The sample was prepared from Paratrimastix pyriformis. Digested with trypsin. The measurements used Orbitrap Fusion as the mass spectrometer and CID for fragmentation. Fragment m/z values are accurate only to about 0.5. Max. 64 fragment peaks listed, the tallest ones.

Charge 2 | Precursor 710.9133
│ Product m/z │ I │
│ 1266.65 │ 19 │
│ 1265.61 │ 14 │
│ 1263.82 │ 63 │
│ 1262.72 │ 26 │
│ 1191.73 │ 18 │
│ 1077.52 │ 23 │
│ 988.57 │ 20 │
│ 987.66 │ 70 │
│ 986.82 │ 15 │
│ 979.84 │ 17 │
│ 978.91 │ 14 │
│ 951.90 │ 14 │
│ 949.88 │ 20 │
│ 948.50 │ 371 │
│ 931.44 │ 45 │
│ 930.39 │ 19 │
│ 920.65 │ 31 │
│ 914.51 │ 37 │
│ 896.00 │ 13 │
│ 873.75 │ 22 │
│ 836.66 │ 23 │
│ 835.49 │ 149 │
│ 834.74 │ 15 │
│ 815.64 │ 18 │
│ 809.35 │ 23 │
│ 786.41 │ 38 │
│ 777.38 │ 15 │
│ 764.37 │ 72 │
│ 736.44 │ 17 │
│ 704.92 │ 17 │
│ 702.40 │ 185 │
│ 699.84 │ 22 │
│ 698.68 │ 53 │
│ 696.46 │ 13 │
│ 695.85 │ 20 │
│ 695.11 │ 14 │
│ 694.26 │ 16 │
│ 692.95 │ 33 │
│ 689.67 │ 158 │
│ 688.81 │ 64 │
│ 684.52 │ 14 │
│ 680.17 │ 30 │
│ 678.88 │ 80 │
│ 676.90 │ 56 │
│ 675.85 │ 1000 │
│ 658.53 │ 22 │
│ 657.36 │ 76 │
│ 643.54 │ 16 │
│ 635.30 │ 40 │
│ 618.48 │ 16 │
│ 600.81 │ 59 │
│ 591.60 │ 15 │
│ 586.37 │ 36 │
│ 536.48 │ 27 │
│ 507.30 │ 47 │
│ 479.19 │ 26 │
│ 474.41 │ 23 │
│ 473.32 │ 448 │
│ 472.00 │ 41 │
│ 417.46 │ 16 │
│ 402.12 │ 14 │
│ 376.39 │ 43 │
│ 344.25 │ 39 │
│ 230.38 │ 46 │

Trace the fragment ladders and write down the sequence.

The neutral mass is 1419.812 Da for the 2+ precursor at m/z 710.9133.

y ladder (C-terminus first), start = water + proton (19.018):
y1 376.39: +357.37 = K(+229.16)
y2 473.32: +96.93 = P
y3 586.37: +113.05 = L/I
y4 657.36: +70.99 = A
y5 786.41: +129.05 = E
y6 914.51: +128.10 = Q
y7 1077.52: +163.01 = Y
Between the last y ion and the whole peptide (MH+): 343.30 = N with the terminal +229.16

b series, reading in from the N-terminus, initial value a proton (1.007):
b1 344.25: +343.24 = N with the terminal +229.16
b2 507.30: +163.05 = Y
b3 635.30: +128.00 = Q
b4 764.37: +129.07 = E
b5 835.49: +71.12 = A
b6 948.50: +113.01 = L/I
Subtracting water and the last b ion from MH+: 454.31 = a gap, perhaps K(+229.16) + P

With a calculated mass of 1419.813 Da, [TMT6plex]-NYQEAIPK[TMT6plex] is the matched peptide. These steps cannot tell L from I.

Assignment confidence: very high
Peak assignments: 344.25 = b1 | 376.39 = y1 | 473.32 = y2 | 474.41 = y2 13C | 479.19 = a2 | 507.30 = b2 | 586.37 = y3 | 635.30 = b3 | 657.36 = y4 | 658.53 = y4 13C | 764.37 = b4 | 786.41 = y5 | 835.49 = b5 | 836.66 = b5 13C | 914.51 = y6 | 931.44 = b6-NH3 | 948.50 = b6 | 1077.52 = y7